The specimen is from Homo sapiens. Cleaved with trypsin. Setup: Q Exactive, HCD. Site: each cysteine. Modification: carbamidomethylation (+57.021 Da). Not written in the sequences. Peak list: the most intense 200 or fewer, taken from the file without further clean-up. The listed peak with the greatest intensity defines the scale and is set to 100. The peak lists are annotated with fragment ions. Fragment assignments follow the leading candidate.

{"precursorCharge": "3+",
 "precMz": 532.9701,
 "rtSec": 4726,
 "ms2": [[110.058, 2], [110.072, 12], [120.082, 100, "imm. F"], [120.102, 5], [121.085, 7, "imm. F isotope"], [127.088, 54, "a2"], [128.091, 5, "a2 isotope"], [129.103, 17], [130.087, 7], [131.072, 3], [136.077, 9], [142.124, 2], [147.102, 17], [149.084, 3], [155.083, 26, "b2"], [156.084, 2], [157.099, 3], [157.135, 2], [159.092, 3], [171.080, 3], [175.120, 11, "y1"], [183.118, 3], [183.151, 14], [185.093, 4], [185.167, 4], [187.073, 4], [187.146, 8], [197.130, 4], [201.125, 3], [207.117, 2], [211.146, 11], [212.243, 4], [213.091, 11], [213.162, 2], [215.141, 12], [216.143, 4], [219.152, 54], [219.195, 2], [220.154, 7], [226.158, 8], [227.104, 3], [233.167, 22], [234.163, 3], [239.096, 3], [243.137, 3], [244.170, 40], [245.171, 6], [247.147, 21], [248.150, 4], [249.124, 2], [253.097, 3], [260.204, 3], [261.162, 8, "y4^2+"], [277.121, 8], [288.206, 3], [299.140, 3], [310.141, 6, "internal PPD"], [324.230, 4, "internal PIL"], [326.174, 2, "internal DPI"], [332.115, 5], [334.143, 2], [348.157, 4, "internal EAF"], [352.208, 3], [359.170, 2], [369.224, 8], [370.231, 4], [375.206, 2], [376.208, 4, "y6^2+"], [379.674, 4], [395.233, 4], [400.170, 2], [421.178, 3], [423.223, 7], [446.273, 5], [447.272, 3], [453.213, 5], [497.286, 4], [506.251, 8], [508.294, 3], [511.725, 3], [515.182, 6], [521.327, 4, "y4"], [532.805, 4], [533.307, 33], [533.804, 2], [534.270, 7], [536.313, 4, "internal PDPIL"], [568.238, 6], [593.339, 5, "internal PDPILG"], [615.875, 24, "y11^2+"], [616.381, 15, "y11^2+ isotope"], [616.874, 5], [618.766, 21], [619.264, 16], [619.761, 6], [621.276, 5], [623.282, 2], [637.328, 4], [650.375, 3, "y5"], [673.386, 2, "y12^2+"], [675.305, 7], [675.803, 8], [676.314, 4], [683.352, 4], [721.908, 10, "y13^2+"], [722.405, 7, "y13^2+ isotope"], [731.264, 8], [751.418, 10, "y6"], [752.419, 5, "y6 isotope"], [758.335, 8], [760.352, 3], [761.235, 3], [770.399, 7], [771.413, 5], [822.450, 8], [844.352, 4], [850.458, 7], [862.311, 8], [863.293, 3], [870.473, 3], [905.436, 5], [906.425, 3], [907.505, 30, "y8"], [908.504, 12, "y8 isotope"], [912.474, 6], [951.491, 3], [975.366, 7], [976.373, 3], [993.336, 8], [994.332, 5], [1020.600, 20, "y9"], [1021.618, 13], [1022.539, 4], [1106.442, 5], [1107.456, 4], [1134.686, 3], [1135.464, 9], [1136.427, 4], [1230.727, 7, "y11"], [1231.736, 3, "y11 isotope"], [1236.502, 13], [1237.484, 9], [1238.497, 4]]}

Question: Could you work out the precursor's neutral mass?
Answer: 1595.888 Da. Working: subtract the proton mass 1.00728 from the m/z, then multiply by 3.

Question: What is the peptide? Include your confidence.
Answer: GPPDPILGVTEAFKR, 99%

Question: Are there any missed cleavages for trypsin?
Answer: 1 found, after K14.